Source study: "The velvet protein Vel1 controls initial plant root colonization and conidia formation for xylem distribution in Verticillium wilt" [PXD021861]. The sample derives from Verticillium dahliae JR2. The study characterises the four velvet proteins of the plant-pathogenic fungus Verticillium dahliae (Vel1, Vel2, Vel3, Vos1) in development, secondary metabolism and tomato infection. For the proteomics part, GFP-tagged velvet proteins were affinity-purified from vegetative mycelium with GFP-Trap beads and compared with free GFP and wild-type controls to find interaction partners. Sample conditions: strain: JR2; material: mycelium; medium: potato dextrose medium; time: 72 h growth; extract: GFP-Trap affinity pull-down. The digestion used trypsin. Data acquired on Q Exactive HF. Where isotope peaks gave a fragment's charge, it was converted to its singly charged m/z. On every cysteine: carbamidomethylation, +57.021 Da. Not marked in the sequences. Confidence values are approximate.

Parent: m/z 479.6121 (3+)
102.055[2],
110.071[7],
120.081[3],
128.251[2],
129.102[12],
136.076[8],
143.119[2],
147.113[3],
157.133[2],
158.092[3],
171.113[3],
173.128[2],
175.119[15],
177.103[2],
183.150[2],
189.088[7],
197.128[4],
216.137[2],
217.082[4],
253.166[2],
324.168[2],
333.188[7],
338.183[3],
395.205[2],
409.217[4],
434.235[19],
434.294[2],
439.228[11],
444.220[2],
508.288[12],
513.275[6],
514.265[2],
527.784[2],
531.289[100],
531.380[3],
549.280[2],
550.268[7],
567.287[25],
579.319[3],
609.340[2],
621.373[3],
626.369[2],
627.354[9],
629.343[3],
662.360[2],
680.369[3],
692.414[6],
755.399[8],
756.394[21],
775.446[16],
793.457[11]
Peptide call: LASHVLATLPTSAR, probability 99%
Theoretical neutral mass: 1435.8147 Da
Explained intensity: 58%
Cleavages seen: 9 of 13
Precursor neutral mass: 1435.814 Da
Fragment assignments:
175.12 y1
333.19 y3
434.24 y4
531.29 y5
409.22 b4
508.29 b5
621.37 b6
692.41 b7
793.46 b8
158.09 y1-NH3
513.28 y5-H2O
514.27 y5-NH3
775.45 b8-H2O
157.13 a2
189.09 internal TS
324.17 internal SHV
395.21 internal ASHV
110.07 imm. H